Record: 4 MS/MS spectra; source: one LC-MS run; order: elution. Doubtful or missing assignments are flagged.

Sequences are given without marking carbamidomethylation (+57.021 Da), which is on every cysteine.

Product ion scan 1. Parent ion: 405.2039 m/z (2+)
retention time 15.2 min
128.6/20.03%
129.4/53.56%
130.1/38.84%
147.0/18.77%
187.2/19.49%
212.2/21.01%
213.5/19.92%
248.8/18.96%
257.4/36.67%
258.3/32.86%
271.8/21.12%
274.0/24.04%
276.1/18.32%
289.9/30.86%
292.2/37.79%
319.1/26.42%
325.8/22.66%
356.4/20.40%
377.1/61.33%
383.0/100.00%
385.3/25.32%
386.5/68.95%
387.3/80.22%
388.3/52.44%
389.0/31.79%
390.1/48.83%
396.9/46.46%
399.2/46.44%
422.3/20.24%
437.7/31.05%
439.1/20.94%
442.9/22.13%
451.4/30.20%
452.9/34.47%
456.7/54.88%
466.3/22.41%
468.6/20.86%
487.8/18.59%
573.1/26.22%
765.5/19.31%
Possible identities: none found

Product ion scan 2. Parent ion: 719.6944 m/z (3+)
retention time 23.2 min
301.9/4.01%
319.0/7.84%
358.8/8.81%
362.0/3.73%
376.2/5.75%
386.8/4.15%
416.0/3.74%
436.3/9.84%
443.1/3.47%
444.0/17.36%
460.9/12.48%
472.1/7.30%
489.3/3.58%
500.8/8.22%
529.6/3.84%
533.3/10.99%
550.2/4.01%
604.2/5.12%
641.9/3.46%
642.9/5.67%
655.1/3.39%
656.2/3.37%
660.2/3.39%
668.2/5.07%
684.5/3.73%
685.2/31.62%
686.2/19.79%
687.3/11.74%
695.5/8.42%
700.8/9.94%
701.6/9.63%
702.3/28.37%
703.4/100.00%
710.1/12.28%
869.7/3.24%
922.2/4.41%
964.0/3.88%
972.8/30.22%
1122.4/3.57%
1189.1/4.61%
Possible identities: none found

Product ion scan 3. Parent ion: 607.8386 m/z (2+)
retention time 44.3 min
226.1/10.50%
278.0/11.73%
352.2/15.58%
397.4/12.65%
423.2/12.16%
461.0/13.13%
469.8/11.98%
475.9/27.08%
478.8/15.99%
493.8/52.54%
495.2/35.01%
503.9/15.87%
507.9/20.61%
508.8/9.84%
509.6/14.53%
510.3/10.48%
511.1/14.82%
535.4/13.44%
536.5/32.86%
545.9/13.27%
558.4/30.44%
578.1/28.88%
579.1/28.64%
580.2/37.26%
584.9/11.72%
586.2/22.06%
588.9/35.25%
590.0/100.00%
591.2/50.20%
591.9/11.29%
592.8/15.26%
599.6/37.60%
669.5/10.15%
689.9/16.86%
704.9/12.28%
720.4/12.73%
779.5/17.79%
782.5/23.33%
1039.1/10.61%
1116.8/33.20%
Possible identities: no confident match

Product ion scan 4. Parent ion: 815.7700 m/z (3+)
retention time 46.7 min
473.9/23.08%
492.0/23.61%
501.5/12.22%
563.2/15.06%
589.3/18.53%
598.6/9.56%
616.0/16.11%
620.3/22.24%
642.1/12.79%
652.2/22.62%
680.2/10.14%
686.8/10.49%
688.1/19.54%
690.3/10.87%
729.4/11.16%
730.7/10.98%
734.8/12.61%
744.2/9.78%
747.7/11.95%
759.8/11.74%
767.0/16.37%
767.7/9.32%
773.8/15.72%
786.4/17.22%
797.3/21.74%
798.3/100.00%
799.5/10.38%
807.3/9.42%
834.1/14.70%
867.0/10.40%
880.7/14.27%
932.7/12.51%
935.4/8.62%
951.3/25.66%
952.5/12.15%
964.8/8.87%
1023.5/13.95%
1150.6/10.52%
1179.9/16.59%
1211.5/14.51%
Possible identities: no reliable match

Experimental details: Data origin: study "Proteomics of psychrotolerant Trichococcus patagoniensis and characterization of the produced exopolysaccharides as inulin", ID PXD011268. Species: Trichococcus patagoniensis. Recorded for this sample: strain: DSM 18806T; material: cells; treatment: growth at 0 °C; extract: French press lysate, in-gel tryptic digest; fraction: gel slice c. Digested with trypsin. MS2 spectra: CID, acquired on LTQ Orbitrap. Fragment m/z values are accurate only to about 0.5.